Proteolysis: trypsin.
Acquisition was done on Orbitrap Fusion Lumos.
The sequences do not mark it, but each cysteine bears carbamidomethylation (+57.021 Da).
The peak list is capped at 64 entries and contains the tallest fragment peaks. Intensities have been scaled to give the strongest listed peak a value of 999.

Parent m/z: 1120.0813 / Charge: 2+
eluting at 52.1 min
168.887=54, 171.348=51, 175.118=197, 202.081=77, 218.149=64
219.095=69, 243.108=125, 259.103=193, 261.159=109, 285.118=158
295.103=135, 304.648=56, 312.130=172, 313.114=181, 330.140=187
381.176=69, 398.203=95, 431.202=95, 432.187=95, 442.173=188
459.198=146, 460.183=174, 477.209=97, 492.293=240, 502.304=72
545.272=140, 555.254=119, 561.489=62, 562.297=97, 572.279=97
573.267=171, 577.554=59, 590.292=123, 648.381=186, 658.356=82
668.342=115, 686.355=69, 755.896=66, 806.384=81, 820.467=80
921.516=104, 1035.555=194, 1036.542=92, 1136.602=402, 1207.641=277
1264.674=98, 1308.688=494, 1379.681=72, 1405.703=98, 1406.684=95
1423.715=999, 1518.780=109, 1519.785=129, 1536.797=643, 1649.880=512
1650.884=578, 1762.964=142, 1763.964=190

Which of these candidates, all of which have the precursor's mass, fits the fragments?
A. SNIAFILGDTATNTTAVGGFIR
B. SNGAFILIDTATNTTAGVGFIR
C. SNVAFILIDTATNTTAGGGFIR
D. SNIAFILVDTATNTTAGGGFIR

B, SNGAFILIDTATNTTAGVGFIR.

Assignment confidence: 0.99
Assignments: y1 (175.118), b2 (202.081), int NGA (243.108), b3 (259.103), int FI (261.159), b4-H2O (312.130), b4-NH3 (313.114), b4 (330.140), b5-H2O (459.198), b5-NH3 (460.183), b5 (477.209), y4 (492.293), a6 (562.297), b6-H2O (572.279), b6-NH3 (573.267), b6 (590.292), y6 (648.381), b7-NH3 (686.355), y8 (820.467), y9 (921.516), y10 (1035.555), y11 (1136.602), y12 (1207.641), y13 (1308.688), y14-H2O (1405.703), y14-NH3 (1406.684), y14 (1423.715), y15-H2O (1518.780), y15-NH3 (1519.785), y15 (1536.797), y16 (1649.880), y16+i (1650.884), y17 (1762.964), y17+i (1763.964)